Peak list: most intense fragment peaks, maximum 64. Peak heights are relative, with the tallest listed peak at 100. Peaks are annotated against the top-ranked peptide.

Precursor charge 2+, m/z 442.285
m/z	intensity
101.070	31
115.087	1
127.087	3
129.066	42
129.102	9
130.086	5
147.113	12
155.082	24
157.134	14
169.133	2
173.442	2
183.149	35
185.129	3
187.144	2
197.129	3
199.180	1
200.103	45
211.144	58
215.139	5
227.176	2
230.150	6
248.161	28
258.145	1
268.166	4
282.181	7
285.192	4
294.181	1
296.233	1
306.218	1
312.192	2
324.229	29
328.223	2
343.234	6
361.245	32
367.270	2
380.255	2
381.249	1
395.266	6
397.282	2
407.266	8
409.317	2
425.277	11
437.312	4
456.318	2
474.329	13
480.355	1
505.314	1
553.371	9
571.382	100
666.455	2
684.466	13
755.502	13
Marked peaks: y1 (147.113); y2 (248.161); y3 (361.245); y4 (474.329); y5 (571.382); y6 (684.466); y7 (755.502); b2 (129.066); b3 (200.103); y1-H2O (129.102); y1-NH3 (130.086); y2-H2O (230.150); y3-H2O (343.234); y4-H2O (456.318); y5-H2O (553.371); y6-H2O (666.455); b6-H2O (505.314); a2 (101.070); AL-CO internal (157.134); LP-CO internal (183.149); AL internal (185.129); LT-CO internal (187.144); LT-H2O internal (197.129); LL-CO internal (199.180); LP internal (211.144); LT internal (215.139); LL internal (227.176); ALP internal (282.181); LPL internal (324.229); LLT internal (328.223); ALPL internal (395.266); PLLT internal (425.277); LPLL internal (437.312)
Peptide matches:
  GAALPLLTK (almost certain)
PTMs: none
Calculated monoisotopic mass: 882.5539 Da
Matched intensity: 89%
Bond coverage: 7 of 8
Neutral mass: 882.555 Da
Stretches of unproven order: G1-A2

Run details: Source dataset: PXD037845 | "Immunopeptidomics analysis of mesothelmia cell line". The analysed material came from Homo sapiens. Which protease was used? None; the peptides were measured undigested. Instrument | Orbitrap Fusion.